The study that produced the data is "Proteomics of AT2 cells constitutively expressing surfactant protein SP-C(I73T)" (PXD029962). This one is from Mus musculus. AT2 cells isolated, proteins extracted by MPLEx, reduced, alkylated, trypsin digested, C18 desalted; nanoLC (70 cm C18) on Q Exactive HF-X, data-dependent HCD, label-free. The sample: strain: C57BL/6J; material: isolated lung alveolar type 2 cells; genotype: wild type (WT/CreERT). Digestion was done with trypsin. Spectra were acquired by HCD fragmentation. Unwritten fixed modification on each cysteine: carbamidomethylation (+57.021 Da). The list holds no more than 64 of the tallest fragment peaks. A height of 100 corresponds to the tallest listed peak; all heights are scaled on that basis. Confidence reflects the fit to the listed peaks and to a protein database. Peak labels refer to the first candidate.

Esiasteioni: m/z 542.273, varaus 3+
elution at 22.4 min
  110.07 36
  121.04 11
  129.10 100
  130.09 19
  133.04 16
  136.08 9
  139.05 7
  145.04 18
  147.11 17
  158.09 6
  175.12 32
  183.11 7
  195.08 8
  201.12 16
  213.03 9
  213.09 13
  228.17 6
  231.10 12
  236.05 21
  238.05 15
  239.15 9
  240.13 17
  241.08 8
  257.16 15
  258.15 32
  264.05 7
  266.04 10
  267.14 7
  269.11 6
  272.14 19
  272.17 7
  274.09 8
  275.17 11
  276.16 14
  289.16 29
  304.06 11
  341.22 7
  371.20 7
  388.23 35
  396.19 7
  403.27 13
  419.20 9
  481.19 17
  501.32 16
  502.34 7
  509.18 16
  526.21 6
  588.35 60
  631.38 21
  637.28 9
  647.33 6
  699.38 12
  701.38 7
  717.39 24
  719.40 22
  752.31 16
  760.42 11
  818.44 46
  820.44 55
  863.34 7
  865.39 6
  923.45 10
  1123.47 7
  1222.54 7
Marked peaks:
| m/z | ion |
|---|---|
| 110.07 | imm. H |
| 129.10 | y1-H2O |
| 130.09 | y1-NH3 |
| 147.11 | y1 |
| 213.09 | a2 |
| 241.08 | b2 |
| 257.16 | y2-H2O |
| 258.15 | y2-NH3 |
| 275.17 | y2 |
| 403.27 | y3 |
| 481.19 | a4 |
| 502.34 | y4 |
| 509.18 | b4 |
| 631.38 | y5 |
| 637.28 | b5 |
| 752.31 | b6 |
| 760.42 | y6 |
| 865.39 | b7 |
| 1123.47 | b9 |
| 1222.54 | b10 |
Sequence: [Gln->pyro-Glu]-QEMHKDLEEVKQK [near certain, 99%]
Modified residues: cyclisation to pyroglutamate on the N-terminus
Theoretical neutral mass: 1623.7927 Da
Share of listed intensity explained: 36%
Backbone bonds with an ion: 10 of 12
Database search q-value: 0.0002
Source protein: Apolipoprotein A-I (APOA1, P15497)
Residues: 107-119
Species: Bos taurus
Order not shown by the fragments: Q1-E2, M3-H4